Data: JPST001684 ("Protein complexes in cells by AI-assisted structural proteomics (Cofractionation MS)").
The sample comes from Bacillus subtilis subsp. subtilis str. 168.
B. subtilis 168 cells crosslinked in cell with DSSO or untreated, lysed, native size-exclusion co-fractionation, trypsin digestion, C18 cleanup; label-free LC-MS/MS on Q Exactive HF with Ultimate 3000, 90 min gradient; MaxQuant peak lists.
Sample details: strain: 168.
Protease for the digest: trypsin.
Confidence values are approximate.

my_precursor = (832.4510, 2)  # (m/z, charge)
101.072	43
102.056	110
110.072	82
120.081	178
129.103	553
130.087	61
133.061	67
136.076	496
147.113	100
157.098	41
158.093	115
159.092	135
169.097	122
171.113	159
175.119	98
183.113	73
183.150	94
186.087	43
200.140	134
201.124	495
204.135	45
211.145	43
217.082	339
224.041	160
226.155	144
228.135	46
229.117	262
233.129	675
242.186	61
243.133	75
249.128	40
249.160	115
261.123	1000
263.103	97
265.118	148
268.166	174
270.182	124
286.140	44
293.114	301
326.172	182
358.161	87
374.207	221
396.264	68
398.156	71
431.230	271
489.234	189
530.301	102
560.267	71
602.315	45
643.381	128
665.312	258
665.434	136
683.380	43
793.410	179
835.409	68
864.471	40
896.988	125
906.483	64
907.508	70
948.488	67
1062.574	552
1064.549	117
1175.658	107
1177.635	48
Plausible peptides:
1. N(deam)LPYIGVLKPAVYES, 0.98
PTMs: deamidation on N1; Elemental formula: C79H122N16O23; Precursor mass error: +0.3 ppm; Intensity explained: 42%; Protein: Hypoxanthine-guanine phosphoribosyltransferase (hprT, P37472); Location: 166-180; Species: Bacillus subtilis; Precursor neutral mass: 1662.887 Da
Fragment ions: y3+ 398.16 | y6+ 665.31 | y7+ 793.41 | y8+ 906.48 | y10+ 1062.57 | y11+ 1175.66 | b2+ 229.12 | b3+ 326.17 | b4+ 489.23 | b5+ 602.32 | y2-H2O+ 217.08 | a2+ 201.12 | int(PAV) 268.17 | int(IGV) 270.18 | int(LPY) 374.21 | int(PYIG) 431.23 | int(PAVYE) 560.27 | int(PYIGVL) 643.38 | immonium E 102.06 | immonium Y 136.08